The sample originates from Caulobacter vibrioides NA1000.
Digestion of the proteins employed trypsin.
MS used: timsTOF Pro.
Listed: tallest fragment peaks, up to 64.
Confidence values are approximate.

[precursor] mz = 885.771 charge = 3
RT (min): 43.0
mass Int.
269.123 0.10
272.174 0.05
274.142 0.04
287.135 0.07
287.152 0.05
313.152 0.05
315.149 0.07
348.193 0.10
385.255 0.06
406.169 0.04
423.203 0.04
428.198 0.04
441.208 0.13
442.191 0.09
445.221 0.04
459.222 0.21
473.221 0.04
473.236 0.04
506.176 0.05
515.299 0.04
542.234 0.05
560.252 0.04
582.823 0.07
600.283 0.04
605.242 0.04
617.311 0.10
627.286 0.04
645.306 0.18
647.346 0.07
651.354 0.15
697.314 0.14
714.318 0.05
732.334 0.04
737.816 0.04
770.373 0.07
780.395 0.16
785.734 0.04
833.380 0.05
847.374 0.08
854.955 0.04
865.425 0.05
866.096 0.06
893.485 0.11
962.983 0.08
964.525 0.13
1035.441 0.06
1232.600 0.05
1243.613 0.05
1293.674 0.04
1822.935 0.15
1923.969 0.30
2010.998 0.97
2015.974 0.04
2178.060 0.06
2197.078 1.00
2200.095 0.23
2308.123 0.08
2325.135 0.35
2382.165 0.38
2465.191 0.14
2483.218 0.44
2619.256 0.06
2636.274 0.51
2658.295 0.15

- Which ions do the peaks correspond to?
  {"2197.078": "y19", "2010.998": "y18", "2483.218": "y22", "2382.165": "y21", "2325.135": "y20", "1923.969": "y17", "459.222": "b5", "645.306": "b6", "780.395": "y6", "1822.935": "y16", "651.354": "y5", "2465.191": "y22-H2O", "964.525": "y8", "441.208": "b5-H2O", "893.485": "y7", "269.123": "int(TGQ-H2O)", "442.191": "b5-NH3", "2308.123": "y20-NH3", "287.135": "int(TGQ)", "647.346": "y11++", "582.823": "y10++", "1035.441": "b10", "385.255": "y3", "272.174": "y2", "714.318": "b7-H2O", "833.380": "b8", "313.152": "b4-H2O", "274.142": "b3", "1293.674": "y11", "732.334": "b7", "627.286": "b6-H2O"}

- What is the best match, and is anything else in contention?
  #1 TATGQWSTDSDVLESLALEHELPR (99%)

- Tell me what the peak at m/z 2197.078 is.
  Assignment for m/z 2197.078: y19, i.e. the last 19 residues (WSTDSDVLESLALEHELPR), charge 1+.